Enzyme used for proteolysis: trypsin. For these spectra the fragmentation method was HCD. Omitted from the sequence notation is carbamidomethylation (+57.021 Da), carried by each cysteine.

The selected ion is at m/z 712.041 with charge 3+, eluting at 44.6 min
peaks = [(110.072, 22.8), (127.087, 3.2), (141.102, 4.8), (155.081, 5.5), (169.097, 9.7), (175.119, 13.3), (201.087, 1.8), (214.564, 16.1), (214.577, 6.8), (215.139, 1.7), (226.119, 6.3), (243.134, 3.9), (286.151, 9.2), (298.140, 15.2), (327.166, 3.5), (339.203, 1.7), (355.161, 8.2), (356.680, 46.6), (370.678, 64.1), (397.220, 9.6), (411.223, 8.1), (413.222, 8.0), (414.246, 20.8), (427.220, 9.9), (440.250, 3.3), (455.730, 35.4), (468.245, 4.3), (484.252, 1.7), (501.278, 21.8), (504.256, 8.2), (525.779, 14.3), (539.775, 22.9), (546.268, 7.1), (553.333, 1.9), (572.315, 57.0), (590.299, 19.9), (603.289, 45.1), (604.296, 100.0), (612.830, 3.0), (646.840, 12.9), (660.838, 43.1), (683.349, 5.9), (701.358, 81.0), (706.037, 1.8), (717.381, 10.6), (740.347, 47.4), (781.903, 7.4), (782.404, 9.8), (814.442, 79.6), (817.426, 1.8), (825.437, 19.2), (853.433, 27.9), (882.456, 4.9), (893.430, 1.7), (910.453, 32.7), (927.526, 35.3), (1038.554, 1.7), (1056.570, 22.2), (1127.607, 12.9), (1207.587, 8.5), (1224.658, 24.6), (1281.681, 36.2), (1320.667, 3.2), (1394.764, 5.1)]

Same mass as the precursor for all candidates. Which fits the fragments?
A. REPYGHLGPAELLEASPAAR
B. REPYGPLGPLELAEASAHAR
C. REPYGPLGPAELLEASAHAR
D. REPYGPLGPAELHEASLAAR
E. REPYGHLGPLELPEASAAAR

REPYGHLGPAELLEASPAAR, candidate A.

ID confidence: confident
Peak assignments:
m/z 110.072: Imm-H
m/z 127.087: internal GP-CO
m/z 141.102: internal PA-CO
m/z 155.081: internal GP
m/z 169.097: internal PA
m/z 175.119: y1
m/z 201.087: internal AE
m/z 215.139: internal EL-CO
m/z 226.119: internal GPA
m/z 243.134: internal EL
m/z 286.151: b2
m/z 298.140: internal PAE
m/z 327.166: internal ASPA
m/z 339.203: internal LGPA
m/z 355.161: internal GPAE
m/z 370.678: b6 2+
m/z 397.220: y4-NH3
m/z 411.223: internal PAEL
m/z 414.246: y4
m/z 427.220: b7 2+
m/z 455.730: b8 2+
m/z 484.252: y5-NH3
m/z 501.278: y5
m/z 504.256: b9 2+
m/z 539.775: b10 2+
m/z 546.268: b4
m/z 572.315: y6
m/z 603.289: b5
m/z 604.296: b11 2+
m/z 612.830: y12 2+
m/z 660.838: b12 2+
m/z 683.349: y7-H2O
m/z 701.358: y7
m/z 706.037: parent-H2O 3+
m/z 717.381: b13 2+
m/z 740.347: b6
m/z 781.903: b14 2+
m/z 782.404: b14 2+ M+1
m/z 814.442: y8
m/z 817.426: b15 2+
m/z 825.437: a7
m/z 853.433: b7
m/z 882.456: a8
m/z 893.430: b8-NH3
m/z 910.453: b8
m/z 927.526: y9
m/z 1038.554: y10-H2O
m/z 1056.570: y10
m/z 1127.607: y11
m/z 1207.587: b11
m/z 1224.658: y12
m/z 1281.681: y13
m/z 1320.667: b12
m/z 1394.764: y14